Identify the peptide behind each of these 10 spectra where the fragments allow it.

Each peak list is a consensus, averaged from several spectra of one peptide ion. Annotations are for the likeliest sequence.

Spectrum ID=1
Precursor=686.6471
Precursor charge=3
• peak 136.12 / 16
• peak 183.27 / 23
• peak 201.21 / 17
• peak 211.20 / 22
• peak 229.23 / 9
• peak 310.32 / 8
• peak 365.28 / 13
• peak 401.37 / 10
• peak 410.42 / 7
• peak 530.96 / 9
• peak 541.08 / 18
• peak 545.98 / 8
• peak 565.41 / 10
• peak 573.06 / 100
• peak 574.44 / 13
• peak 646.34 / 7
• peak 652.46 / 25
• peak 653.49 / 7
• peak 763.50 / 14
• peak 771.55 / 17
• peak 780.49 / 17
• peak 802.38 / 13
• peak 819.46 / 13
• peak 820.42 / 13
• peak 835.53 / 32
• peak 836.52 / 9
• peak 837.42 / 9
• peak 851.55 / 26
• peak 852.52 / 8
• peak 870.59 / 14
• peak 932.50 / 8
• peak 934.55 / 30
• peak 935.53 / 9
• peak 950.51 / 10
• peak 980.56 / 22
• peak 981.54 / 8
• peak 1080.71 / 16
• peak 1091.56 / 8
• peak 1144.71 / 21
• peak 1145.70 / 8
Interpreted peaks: 851.55: y8, 652.46: y6, 183.27: y3++, 980.56: y9, 780.49: y7, 136.12: imm(Y), 763.50: y7-NH3, 819.46: b7-H2O, 365.28: y3, 950.51: b8, 565.41: y5, 530.96: b9-H2O++, 981.54: y9 isotope, 545.98: y10-H2O++, 852.52: y8 isotope, 932.50: b8-H2O, 1091.56: y10-NH3, 646.34: b5-NH3, 653.49: y6 isotope, 410.42: b7-H2O++
Leading candidate: QSM[Oxidation]HYSSLQEAQSSLSMK (confidence 90%)
Explained intensity: 40%; Residues the ladder does not order: Q1-L8, S14-L15, S16-K18

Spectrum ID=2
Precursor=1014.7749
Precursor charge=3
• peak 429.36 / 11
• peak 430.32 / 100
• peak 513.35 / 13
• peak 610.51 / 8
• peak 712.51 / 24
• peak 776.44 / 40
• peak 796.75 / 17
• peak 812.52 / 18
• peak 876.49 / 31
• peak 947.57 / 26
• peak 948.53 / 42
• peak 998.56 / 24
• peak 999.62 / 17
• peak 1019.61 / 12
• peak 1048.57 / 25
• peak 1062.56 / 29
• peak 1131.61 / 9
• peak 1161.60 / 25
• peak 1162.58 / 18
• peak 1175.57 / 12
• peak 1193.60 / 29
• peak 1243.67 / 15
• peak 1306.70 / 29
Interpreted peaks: 430.32: y4, 948.53: b7, 876.49: y8, 1306.70: y12, 1062.56: y10, 1193.60: y11, 947.57: y9, 1161.60: b9, 998.56: y19++, 1162.58: b9 isotope, 1019.61: a8, 1175.57: y11-H2O
Leading candidate: LQFHDC[Carbamidomethyl]FVNGC[Carbamidomethyl]DGSVLMDATPTM[Oxidation]PGEK (confidence 90%)
Explained intensity: 66%; Residues the ladder does not order: L1-F7, G10-V15, T20-M23, P24-K27

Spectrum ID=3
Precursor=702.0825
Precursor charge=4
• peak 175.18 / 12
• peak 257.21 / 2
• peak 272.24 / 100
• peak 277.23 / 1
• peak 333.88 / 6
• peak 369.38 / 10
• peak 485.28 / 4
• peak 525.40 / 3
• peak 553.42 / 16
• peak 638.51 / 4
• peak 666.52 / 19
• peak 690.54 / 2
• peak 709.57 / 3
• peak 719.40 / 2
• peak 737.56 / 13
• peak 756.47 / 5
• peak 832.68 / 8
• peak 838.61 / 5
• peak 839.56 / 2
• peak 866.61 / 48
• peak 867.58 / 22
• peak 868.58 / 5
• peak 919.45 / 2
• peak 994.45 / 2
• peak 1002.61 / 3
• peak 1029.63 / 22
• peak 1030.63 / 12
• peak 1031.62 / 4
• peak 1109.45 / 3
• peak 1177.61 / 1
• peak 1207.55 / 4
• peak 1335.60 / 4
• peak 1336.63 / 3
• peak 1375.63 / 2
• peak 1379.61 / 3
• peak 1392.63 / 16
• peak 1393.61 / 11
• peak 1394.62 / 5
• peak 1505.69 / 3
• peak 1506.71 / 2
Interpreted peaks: 272.24: y2 or b2, 866.61: b8, 867.58: b8 isotope, 1029.63: b9, 666.52: b6, 553.42: b5, 737.56: b7, 175.18: y1, 1030.63: b9 isotope, 369.38: b7++ or y3-H2O, 832.68: y15++, 333.88: b6++, 838.61: a8, 756.47: y6, 638.51: a6, 525.40: a5, 709.57: a7, 1379.61: y11, 919.45: y7
Leading candidate: RDAPIIAEYLGGAVNC[Carbamidomethyl]DAYHMTDPR (confidence 90%)
Explained intensity: 79%; Residues the ladder does not order: R1-I5, G11-V14, N15-A18, H20-P24

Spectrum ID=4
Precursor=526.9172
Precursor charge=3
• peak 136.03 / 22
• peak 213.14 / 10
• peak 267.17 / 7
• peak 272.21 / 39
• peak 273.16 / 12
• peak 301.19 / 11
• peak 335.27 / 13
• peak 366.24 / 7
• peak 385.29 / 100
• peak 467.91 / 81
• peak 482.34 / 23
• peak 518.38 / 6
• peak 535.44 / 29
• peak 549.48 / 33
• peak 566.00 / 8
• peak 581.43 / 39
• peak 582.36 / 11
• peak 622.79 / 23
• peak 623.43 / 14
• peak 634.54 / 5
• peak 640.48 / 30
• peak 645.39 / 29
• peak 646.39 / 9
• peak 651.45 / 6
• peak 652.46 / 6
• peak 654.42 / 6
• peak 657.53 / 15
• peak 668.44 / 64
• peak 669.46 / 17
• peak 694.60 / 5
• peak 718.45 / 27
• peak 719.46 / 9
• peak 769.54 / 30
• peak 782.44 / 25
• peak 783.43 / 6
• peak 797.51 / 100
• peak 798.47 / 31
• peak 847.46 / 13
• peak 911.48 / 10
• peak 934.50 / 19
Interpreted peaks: 385.29: b3, 797.51: b6, 467.91: b7++, 668.44: b5, 272.21: b2, 549.48: y8++ or b8++, 798.47: b6 isotope, 640.48: a5, 645.39: y5, 782.44: y6, 622.79: b9++, 482.34: y4 or b4, 136.03: imm(Y), 934.50: b7, 669.46: b5 isotope, 657.53: b10-H2O++, 335.27: y3, 911.48: y7, 646.39: y5 isotope, 783.43: y6 isotope, 651.45: b5-NH3, 654.42: y10++
Leading candidate: RDIPWEHYM[Oxidation]STK (confidence 99%)
Explained intensity: 74%; Residues the ladder does not order: R1-D2, P4-W5, Y8-M9, S10-K12

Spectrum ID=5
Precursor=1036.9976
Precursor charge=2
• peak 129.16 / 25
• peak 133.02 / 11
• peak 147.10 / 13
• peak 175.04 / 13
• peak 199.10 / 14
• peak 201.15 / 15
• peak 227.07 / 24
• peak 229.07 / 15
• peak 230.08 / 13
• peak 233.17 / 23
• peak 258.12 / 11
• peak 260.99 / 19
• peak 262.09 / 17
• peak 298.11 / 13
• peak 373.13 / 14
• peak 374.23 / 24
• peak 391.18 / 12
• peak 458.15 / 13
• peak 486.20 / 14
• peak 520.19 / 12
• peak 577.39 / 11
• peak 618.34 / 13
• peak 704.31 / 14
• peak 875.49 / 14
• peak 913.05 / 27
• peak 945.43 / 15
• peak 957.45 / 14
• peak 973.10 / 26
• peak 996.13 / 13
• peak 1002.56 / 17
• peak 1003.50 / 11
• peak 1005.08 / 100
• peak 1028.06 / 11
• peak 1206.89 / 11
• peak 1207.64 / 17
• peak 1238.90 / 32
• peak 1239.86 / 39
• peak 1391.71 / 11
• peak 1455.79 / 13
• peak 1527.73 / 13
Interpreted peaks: 129.16: y1-H2O, 374.23: b3, 233.17: a2, 260.99: b2, 262.09: y2, 486.20: b4-NH3, 373.13: y3-H2O, 704.31: y6, 147.10: y1, 618.34: b5, 1455.79: y13, 520.19: y4, 391.18: y3, 1028.06: prec-H2O++
Leading candidate: M[Oxidation]LLEDPSHLGM[Oxidation]IALEEDK (confidence 90%)
Explained intensity: 30%; Residues the ladder does not order: M1-L2, E4-D5, P6-I12, A13-L14

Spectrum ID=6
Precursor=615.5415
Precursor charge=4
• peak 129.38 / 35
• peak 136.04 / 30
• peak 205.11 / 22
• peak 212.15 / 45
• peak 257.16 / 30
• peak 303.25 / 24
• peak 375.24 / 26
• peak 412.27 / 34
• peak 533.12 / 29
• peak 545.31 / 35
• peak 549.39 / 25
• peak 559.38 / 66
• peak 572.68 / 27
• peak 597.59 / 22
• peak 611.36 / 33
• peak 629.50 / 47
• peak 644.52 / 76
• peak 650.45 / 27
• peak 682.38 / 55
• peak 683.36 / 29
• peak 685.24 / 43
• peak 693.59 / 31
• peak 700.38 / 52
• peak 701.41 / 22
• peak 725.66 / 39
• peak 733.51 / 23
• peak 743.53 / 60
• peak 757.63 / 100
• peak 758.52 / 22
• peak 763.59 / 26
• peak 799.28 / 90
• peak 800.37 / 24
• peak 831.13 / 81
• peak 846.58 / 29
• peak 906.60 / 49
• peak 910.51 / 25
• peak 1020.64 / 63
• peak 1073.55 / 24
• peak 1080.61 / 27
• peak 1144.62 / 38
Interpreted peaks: 757.63: y13++, 799.28: b9, 831.13: y14++, 700.38: b8, 629.50: y10++ or b7, 212.15: b2, 1144.62: y9, 412.27: y3, 693.59: y11++, 136.04: imm(Y), 257.16: y2-H2O, 572.68: y9++, 650.45: y5, 763.59: y6, 549.39: y4, 910.51: y7, 800.37: b9 isotope, 1073.55: y8, 701.41: b8 isotope
Leading candidate: NPDAGSSAVM[Oxidation]GAQIAYM[Oxidation]ITHHQK (confidence 99%)
Explained intensity: 49%; Residues the ladder does not order: N1-P2, D3-A8, G11-A12, Q13-I14, H21-K23

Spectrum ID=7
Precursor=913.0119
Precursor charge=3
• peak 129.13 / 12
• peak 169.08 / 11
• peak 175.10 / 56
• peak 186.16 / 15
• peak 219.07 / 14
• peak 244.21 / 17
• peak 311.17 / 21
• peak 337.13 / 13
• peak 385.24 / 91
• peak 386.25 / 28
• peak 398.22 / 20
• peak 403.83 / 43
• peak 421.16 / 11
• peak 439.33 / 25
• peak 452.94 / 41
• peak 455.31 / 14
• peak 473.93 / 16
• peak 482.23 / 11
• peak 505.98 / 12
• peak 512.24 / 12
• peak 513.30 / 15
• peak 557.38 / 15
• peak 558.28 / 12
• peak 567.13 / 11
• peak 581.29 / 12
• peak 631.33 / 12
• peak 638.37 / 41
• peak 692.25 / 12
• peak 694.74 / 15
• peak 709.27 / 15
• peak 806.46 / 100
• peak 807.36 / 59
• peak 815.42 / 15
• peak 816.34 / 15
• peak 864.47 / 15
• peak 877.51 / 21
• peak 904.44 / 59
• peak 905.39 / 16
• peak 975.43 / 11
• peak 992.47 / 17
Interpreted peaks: 806.46: y10-H3PO4, 807.36: y9, 904.44: y10, 403.83: y10-H3PO4++, 452.94: y10++, 638.37: y8-H3PO4, 439.33: b3 or y11-H3PO4++, 877.51: y11-H3PO4, 311.17: b2, 398.22: y4, 992.47: y12-H3PO4 or b21-H2O++, 244.21: y2, 905.39: y10 isotope, 815.42: b17-H2O++, 455.31: y5, 129.13: y1-H2O, 512.24: y6, 581.29: y7-H3PO4, 975.43: y11, 421.16: b3-H2O, 567.13: b5
Leading candidate: M[Oxidation]YQGAGADM[Oxidation]GGSGGMDEDAPAGS[Phospho]GGPGPK (confidence 45%) / M[Oxidation]YQGAGADMGGSGGM[Oxidation]DEDAPAGS[Phospho]GGPGPK (confidence 40%)
Too few site-determining ions to place the modification firmly.

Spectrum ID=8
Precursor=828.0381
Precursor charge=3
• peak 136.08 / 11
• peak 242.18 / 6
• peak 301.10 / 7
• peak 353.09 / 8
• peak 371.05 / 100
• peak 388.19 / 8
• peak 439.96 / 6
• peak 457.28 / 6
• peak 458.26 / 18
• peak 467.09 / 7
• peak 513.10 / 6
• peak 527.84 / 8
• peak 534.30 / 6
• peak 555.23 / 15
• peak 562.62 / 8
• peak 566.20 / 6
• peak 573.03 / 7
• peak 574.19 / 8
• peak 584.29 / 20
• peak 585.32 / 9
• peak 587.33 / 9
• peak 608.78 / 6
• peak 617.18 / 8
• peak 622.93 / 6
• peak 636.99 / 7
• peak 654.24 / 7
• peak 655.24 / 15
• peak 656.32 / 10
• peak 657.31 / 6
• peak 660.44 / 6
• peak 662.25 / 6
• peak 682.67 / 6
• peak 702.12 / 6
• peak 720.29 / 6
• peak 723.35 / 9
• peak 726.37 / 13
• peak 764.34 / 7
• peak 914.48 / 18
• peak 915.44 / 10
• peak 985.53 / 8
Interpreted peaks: 371.05: y4-NH3, 584.29: y6, 914.48: y10, 655.24: y7, 555.23: b6-H2O, 726.37: y8, 915.44: y10 isotope, 585.32: y6 isotope, 985.53: y11, 388.19: y4, 301.10: y3, 720.29: b7, 566.20: y6-H2O, 662.25: b14++, 608.78: y14++
Leading candidate: QSQSAAM[Oxidation]Q[Deamidated]N[Deamidated]GTSGGSSASTAAPVSGPK (confidence 65%) / Q[Deamidated]SQSAAM[Oxidation]QN[Deamidated]GTSGGSSASTAAPVSGPK (confidence 15%) / QSQ[Deamidated]SAAM[Oxidation]QN[Deamidated]GTSGGSSASTAAPVSGPK (confidence 5%)
Too few site-determining ions to place the modification firmly.

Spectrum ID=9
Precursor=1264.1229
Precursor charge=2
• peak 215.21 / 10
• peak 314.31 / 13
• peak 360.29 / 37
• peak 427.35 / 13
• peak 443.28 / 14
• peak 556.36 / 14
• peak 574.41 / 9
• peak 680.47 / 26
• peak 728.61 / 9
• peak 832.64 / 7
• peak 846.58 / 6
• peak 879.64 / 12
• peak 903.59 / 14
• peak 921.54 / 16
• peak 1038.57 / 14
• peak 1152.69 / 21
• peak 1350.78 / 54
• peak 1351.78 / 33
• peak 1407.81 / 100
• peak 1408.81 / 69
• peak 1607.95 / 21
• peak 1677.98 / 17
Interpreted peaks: 1407.81: y15, 1408.81: y15 isotope, 1350.78: y14, 360.29: b3-H2O, 1351.78: y14 isotope, 680.47: y6, 1152.69: y12, 1677.98: y18, 921.54: b8, 903.59: b8-H2O, 1038.57: y10, 832.64: b7-H2O
Leading candidate: LYTLVEMAAQGPTGGSAEAIYAGEK (confidence 90%)
Explained intensity: 77%; Residues the ladder does not order: L1-M7, A9-Q10, P12-T13, S16-A19, I20-K25

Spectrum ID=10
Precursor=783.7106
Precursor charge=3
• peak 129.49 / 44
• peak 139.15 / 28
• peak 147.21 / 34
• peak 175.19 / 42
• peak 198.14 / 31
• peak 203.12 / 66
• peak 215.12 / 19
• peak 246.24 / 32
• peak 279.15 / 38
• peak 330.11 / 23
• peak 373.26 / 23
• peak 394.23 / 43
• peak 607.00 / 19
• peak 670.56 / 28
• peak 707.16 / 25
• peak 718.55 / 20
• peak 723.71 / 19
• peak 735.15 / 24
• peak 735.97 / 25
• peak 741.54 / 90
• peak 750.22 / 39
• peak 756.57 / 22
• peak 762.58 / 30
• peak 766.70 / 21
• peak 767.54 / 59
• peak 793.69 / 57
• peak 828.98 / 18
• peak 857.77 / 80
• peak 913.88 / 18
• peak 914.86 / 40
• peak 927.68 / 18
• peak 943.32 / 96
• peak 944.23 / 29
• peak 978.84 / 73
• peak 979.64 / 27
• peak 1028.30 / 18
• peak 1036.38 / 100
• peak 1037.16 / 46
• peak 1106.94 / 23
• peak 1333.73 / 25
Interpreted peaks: 1036.38: y20++, 943.32: y18++, 857.77: y16++, 978.84: y19++, 793.69: y14++, 394.23: b3, 914.86: y17++, 750.22: y13++, 279.15: b2, 147.21: y1, 246.24: y2, 735.15: y21+++, 927.68: y8, 828.98: y15++
Leading candidate: M[Oxidation]MDAGNGASSAEQRPQTELLVK (confidence 50%) / MM[Oxidation]DAGNGASSAEQRPQTELLVK (confidence 45%)
Too few site-determining ions to place the modification firmly.

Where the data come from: The sample was prepared from Zea mays. Precursors were fragmented using HCD. The fragment scans are low resolution (about ±0.5 m/z).